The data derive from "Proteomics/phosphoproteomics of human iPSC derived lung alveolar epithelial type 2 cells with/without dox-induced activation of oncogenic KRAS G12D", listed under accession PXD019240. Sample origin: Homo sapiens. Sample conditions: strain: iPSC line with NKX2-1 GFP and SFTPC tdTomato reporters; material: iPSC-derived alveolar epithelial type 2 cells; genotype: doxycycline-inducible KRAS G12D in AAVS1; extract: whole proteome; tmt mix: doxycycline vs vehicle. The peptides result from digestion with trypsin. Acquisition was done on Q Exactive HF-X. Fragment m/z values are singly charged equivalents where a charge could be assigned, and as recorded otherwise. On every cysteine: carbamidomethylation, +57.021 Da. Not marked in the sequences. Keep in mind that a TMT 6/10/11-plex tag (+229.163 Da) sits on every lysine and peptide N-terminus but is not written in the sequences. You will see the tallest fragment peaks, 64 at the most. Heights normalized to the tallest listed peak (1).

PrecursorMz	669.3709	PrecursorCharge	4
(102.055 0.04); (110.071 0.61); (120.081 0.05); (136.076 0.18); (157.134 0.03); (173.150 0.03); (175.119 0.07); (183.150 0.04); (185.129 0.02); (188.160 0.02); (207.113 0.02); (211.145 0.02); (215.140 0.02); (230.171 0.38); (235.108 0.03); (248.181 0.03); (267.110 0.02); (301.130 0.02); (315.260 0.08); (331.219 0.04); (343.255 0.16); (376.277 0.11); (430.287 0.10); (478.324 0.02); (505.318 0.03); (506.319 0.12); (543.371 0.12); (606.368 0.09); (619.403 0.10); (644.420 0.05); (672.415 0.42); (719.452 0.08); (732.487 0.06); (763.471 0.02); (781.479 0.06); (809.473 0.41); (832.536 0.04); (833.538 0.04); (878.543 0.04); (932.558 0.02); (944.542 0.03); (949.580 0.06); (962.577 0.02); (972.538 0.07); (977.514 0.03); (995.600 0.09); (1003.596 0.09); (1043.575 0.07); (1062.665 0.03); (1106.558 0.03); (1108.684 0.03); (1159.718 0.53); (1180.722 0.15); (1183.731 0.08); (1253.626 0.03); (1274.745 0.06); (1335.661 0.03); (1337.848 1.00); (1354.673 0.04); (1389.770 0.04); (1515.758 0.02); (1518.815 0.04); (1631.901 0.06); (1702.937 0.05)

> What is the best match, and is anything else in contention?
  TVLEHYALEDDPLAAFKQR (confidence 0.99)

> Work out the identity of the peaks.
y1 (175.119) | y5 (878.543) | y6 (949.580) | y7 (1062.665) | y8 (1159.718) | y9 (1274.745) | y10 (1389.770) | y11 (1518.815) | y12 (1631.901) | y13 (1702.937) | b1 (331.219) | b2 (430.287) | b3 (543.371) | b4 (672.415) | b5 (809.473) | b6 (972.538) | b7 (1043.575) | b11 (1515.758) | y6-NH3 (932.558) | a4 (644.420) | a5 (781.479) | a6 (944.542) | internal-AL-CO (157.134) | internal-PL-CO (183.150) | internal-AL (185.129) | internal-YA-CO (207.113) | internal-PL (211.145) | internal-YA (235.108) | internal-EH (267.110) | internal-HY (301.130) | imm. E (102.055) | imm. H (110.071) | imm. F (120.081) | imm. Y (136.076) | tag ion (230.171)

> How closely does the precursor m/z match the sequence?
The calculated m/z is 669.3706, so the error is +0.5 ppm.

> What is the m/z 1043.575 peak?
It is b7 at m/z 1043.575: the first 7 residues (TVLEHYA), charge 1+.